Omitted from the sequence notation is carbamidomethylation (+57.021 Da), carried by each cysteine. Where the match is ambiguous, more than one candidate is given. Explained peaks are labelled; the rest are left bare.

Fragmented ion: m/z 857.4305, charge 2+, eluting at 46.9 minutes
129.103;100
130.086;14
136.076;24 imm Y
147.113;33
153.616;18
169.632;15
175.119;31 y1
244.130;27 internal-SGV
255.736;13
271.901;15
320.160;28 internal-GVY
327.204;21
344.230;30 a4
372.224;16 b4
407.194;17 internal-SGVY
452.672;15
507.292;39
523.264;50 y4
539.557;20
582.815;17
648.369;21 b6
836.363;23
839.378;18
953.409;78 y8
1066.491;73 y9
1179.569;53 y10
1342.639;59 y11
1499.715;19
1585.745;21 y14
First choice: KSGVYILNNSDAYNR (high)
Modifications: none
Molecular formula: C74H116N22O25
Precursor mass error: -1.0 ppm
Backbone bonds with an ion: 7 of 14

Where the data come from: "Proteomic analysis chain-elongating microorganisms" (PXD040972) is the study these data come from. Proteolytic enzyme: trypsin. Fragmentation: HCD; instrument: Q Exactive.